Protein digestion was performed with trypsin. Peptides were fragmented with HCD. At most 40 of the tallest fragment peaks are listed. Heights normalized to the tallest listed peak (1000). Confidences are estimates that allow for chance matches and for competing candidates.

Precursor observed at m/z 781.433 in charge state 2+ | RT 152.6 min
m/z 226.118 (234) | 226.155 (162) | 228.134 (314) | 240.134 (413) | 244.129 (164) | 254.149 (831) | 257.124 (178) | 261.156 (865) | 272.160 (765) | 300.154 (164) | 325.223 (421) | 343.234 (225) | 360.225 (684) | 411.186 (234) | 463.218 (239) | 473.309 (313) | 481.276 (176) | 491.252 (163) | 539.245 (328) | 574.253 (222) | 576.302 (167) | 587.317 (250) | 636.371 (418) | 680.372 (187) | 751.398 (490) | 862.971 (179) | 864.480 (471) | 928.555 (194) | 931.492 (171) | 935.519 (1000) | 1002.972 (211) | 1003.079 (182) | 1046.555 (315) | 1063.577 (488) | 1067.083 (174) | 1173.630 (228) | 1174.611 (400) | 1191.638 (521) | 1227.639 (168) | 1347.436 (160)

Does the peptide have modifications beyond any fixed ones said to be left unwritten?
None to report.

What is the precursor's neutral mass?
1560.851 Da = 2 × (m/z − 1.00728).

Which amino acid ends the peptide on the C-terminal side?
That is lysine (K).

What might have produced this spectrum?
IGTVQQAIDYIVNK, firm

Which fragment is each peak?
228.13 = int. VQ | 244.13 = y2-NH3+ | 254.15 = b3-H2O+ | 257.12 = int. QQ | 261.16 = y2+ | 272.16 = b3+ | 300.15 = int. AID | 360.23 = y3+ | 463.22 = int. AIDY | 473.31 = y4+ | 481.28 = b5-H2O+ | 491.25 = int. DYIV | 587.32 = y10-H2O++ | 636.37 = y5+ | 680.37 = b7-H2O+ | 751.40 = y6+ | 864.48 = y7+ | 935.52 = y8+ | 1046.56 = y9-NH3+ | 1063.58 = y9+ | 1173.63 = y10-H2O+ | 1174.61 = y10-NH3+ | 1191.64 = y10+

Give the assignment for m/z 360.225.
It is y3+ at m/z 360.225: the last 3 residues (VNK), charge 1+.

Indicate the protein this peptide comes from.
Acyl carrier protein (acpP, Q8KAN9), residues 65 to 78.

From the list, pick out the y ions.
y2, y3, y4, y5, y6, y7, y8, y9 and y10.

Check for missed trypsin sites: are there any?
No missed sites.